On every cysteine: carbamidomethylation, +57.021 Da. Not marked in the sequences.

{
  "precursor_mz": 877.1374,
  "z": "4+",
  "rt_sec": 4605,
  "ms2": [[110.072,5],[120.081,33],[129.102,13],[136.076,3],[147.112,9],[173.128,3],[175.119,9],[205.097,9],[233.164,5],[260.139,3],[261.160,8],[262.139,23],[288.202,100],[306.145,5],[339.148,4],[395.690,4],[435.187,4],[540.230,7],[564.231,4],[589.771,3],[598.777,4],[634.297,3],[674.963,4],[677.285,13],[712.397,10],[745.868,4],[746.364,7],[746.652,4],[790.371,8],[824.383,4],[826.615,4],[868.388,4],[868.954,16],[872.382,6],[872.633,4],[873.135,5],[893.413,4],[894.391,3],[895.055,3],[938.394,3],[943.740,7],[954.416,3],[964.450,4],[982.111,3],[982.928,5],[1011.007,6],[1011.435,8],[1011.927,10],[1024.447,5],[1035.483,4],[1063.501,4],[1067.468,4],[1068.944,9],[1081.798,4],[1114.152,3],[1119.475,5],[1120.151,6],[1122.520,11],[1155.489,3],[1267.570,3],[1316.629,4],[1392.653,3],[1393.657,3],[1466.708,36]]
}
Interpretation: FGTEELFKDEATDGGGDNKEGEDSSVIHYDDK via the M+1 peak
Estimated confidence: 90%
PTMs: none | Formula: C148H218N38O61 | Monoisotopic mass: 3503.5125 Da | Explained intensity: 47% | Cleavages seen: 19 of 31 | Species: Homo sapiens | Neutral mass: 3504.520 Da (M+1 peak)
Fragment ions: imm H 110.072; imm F 120.081; y1-H2O 129.102; imm Y 136.076; y1 147.112; b2 205.097; internal LF-CO 233.164; internal LF 261.160; y2 262.139; b3 306.145; y5++ 339.148; y6++ 395.690; b4 435.187; y4 540.230; b5 564.231; y10++ 589.771; b10++ 598.777; b11++ 634.297; y5 677.285; y21+++ 746.652; y6 790.371; b7 824.383; y15++ 868.388; prec-H2O++++ 872.382; prec-NH3++++ 872.633; y25+++ 894.391; y17++ 954.416; y18++ 982.928; y19++ 1011.435; y9 1063.501; y20++ 1068.944; b30+++ 1081.798; y21++ 1119.475; b31+++ 1120.151; b22-NH3++ 1155.489; b11 1267.570

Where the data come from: Sampled organism(s): Homo sapiens. Recorded for this sample: method: strong cation exchange fractionation; extract: strong cation exchange peptide fraction; fraction: SCX fraction 4. Cleavage enzyme: trypsin. Spectra were acquired by HCD fragmentation.